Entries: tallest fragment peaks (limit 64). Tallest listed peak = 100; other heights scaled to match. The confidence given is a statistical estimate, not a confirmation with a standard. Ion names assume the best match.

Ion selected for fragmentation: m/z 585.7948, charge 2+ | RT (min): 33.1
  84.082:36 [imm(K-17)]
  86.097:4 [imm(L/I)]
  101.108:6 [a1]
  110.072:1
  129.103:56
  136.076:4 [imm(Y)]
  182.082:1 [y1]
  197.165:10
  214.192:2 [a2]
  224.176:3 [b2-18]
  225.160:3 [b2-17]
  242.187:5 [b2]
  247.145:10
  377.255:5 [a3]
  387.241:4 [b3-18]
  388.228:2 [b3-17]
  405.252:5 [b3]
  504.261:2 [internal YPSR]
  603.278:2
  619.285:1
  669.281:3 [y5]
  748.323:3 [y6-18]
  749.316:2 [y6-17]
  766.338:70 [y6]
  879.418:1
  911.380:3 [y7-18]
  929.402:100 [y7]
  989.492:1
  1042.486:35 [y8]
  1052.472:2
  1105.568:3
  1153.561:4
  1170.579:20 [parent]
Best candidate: KIYPSRDEY - 99%
Mods: none
Calculated monoisotopic mass: 1169.5717 Da
Precursor mass error: +2.9 ppm
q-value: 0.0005
Protein: E3 ubiquitin-protein ligase RING2 (RNF2, Q99496)
Position in protein: 112-120
Protein's organism: Homo sapiens
Order taken from the database: S5-E8

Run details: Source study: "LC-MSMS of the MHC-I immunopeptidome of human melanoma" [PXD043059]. Sample from Homo sapiens. Conditions of this sample: extract: MHC class I immunoprecipitated peptides. These peptides were analyzed without prior protease digestion. For these measurements the instrument was orbitrap.